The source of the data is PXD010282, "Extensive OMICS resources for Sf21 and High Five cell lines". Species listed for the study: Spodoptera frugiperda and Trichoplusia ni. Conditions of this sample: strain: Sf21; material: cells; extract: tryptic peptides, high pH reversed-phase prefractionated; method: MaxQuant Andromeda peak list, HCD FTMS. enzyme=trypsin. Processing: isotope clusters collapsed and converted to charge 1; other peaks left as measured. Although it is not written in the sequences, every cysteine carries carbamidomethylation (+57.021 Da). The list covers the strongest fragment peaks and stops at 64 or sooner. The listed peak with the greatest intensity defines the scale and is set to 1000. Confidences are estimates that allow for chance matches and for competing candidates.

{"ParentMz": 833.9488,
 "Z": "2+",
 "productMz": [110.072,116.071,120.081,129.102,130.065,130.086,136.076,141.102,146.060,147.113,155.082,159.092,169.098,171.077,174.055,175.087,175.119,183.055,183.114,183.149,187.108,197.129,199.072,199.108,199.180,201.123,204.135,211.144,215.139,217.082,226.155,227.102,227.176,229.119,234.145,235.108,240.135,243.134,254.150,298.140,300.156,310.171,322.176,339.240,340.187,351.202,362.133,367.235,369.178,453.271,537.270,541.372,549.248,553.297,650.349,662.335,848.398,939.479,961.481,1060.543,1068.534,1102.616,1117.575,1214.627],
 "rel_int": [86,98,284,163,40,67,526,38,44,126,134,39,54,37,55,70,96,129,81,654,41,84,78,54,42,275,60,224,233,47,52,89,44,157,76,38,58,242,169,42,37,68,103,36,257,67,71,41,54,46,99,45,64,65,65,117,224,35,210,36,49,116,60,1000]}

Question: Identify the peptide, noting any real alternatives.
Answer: {"ELPIPGVLGELGSEEK": "99%"}

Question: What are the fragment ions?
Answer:
147.11 y1 +K
549.25 y5
662.34 y6 +L
848.40 y8 +GE
961.48 y9 +L
1060.54 y10 +V
1117.58 y11 +G
1214.63 y12 +P
243.13 b2 +EL
340.19 b3 +P
453.27 b4 +I
129.10 y1-18
130.09 y1-17
322.18 b3-18
215.14 a2
254.15 int PGV
300.16 int LGE
367.24 int IPGV
553.30 int PGVLGE

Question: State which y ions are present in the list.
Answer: y1, y5, y6, y8, y9, y10, y11 and y12.

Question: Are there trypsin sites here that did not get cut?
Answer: There are none.

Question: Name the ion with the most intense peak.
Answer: The signal at m/z 1214.627 is annotated y12: the last 12 residues (PGVLGELGSEEK), charge 1+.

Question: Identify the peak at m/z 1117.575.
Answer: That's y11 at m/z 1117.575, in other words the last 11 residues (GVLGELGSEEK), charge 1+.